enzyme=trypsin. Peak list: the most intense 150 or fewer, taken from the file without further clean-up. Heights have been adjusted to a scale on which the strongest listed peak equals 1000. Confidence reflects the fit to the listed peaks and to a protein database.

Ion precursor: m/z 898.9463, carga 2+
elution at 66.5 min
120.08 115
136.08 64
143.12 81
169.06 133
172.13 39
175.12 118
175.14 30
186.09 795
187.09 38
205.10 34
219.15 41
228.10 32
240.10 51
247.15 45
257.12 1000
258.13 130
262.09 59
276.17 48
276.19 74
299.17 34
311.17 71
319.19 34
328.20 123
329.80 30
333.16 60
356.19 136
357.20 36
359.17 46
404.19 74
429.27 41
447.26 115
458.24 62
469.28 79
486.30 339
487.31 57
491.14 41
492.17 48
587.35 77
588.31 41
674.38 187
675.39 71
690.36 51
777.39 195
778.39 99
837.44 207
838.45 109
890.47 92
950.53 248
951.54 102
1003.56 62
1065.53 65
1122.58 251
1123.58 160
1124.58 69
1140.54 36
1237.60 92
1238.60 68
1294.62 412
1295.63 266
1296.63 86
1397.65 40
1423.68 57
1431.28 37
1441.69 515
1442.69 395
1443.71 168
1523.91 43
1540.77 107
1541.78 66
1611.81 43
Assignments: 175.12 -> y1 | 276.17 -> y2 | 486.30 -> y4 | 587.35 -> y5 | 674.38 -> y6 | 837.44 -> y7 | 950.53 -> y8 | 1122.58 -> y10 | 1237.60 -> y11 | 1294.62 -> y12 | 1441.69 -> y13 | 1540.77 -> y14 | 1611.81 -> y15 | 186.09 -> b2 | 257.12 -> b3 | 356.19 -> b4 | 469.28 -> y4-NH3 | 1423.68 -> y13-H2O | 169.06 -> b2-NH3 | 240.10 -> b3-NH3 | 328.20 -> a4 | 205.10 -> internal FG | 219.15 -> internal VF-CO | 247.15 -> internal VF | 299.17 -> internal QAV | 120.08 -> Imm-F | 136.08 -> Imm-Y | 187.09 -> b2 13C | 258.13 -> b3 13C | 357.20 -> b4 13C | 487.31 -> y4 13C | 675.39 -> y6 13C | 838.45 -> y7 13C | 951.54 -> y8 13C | 1123.58 -> y10 13C | 1124.58 -> y10 13C2 | 1238.60 -> y11 13C | 1295.63 -> y12 13C | 1296.63 -> y12 13C2 | 1442.69 -> y13 13C | 1443.71 -> y13 13C2 | 1541.78 -> y14 13C
Leading candidate: GQAVFGDGDLYSTPITR
How sure: 0.99
Alternatives: none in contention
Modified residues: none | Formula: C79H121N21O27 | Calculated monoisotopic mass: 1795.8741 Da | Error: +2.2 ppm | Matched intensity: 81% | Source protein: Ligand-gated channel (GCM10007049_12060, A0A918PTV3) | Species: Echinicola pacifica | Neutral mass: 1795.878 Da